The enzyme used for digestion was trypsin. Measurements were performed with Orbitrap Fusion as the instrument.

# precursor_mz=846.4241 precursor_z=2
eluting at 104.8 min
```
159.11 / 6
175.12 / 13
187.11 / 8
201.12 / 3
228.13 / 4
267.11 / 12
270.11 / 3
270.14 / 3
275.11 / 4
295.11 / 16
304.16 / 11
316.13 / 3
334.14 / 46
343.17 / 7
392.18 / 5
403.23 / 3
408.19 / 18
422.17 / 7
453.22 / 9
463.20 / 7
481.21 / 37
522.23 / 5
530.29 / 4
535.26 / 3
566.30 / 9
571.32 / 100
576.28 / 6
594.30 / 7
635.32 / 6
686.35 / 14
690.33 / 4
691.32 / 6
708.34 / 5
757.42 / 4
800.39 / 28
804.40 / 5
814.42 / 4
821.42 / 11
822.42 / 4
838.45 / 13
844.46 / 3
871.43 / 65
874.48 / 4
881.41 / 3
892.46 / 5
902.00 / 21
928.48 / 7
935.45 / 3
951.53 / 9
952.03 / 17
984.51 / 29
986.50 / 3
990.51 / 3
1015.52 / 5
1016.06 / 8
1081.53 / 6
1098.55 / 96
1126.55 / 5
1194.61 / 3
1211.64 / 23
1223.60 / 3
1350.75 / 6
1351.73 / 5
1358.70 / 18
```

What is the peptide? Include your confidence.
SVM[Oxidation]FINLANDPAVER
Conf.: almost certain, 99%

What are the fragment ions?
571.32 → y5+
1098.55 → y10+
871.43 → y8+
334.14 → b3+
481.21 → b4+
984.51 → y9+
800.39 → y7+
1211.64 → y11+
1358.70 → y12+
408.19 → internal M[Oxidation]FI
295.11 → internal M[Oxidation]F
686.35 → y6+
175.12 → y1+
267.11 → internal M[Oxidation]F-CO
304.16 → y2+
821.42 → b7+
453.22 → a4+
566.30 → a5+
187.11 → b2+
594.30 → b5+
463.20 → b4-H2O+
159.11 → a2+
576.28 → b5-H2O+
1081.53 → y10-NH3+
691.32 → b6-NH3+
392.18 → y7-NH3++
522.23 → internal M[Oxidation]FIN
892.46 → b8+
708.34 → b6+
757.42 → b7-CH4SO+
690.33 → b6-H2O+
814.42 → parent-CH4SO++
530.29 → b5-CH4SO+
228.13 → internal IN
316.13 → b3-H2O+
270.14 → b3-CH4SO+
1194.61 → y11-NH3+
403.23 → y3+

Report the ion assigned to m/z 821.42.
The m/z 821.42 peak is b7+, meaning the first 7 residues (SVMFINL), charge 1+.

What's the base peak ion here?
Peak m/z 571.32 -> y5+: the last 5 residues (PAVER), charge 1+.